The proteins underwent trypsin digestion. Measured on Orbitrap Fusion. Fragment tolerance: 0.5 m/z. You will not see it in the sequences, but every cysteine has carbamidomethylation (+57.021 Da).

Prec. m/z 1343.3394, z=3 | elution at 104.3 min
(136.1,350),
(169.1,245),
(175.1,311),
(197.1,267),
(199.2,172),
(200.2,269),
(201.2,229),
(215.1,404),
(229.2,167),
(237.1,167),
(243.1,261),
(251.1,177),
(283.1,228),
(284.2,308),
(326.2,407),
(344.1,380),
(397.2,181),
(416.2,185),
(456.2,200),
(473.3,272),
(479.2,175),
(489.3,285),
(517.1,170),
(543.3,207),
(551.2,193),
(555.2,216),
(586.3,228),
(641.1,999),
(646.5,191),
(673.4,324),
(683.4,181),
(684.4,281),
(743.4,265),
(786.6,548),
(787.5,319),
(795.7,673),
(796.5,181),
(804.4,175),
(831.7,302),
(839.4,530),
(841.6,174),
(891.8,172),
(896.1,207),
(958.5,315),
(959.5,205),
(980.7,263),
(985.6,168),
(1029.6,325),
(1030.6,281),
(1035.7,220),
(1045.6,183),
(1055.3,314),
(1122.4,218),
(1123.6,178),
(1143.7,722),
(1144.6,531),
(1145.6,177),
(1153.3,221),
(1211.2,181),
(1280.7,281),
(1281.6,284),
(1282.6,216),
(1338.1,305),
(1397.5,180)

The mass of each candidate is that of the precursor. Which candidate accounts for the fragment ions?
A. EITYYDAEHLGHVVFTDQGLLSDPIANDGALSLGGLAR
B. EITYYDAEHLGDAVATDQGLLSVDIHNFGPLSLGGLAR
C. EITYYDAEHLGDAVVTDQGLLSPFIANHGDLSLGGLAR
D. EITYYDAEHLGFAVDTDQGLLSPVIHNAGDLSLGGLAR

EITYYDAEHLGFAVDTDQGLLSPVIHNAGDLSLGGLAR, choice D. b and y ions matched: 16 for A, 13 for B, 17 for C and 21 for D.

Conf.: very high
Marked peaks: y1 (175.1); y4 (416.2); y5 (473.3); y5^2 (237.1); y6 (586.3); y7 (673.4); y8 (786.6); y10 (958.5); y11 (1029.6); y12 (1143.7); y13 (1280.7); y13^2 (641.1); y20^2 (980.7); y28^2 (1397.5); b2 (243.1); b3 (344.1); b9 (1122.4); y2-NH3 (229.2); y5-NH3 (456.2); y21-H2O^2 (1035.7); b3-H2O (326.2); b4-H2O (489.3); b22-H2O^2 (1211.2); a2 (215.1); imm(Y) (136.1); y8 13C (787.5); y10 13C (959.5); y12 13C (1144.6); y13 13C (1281.6)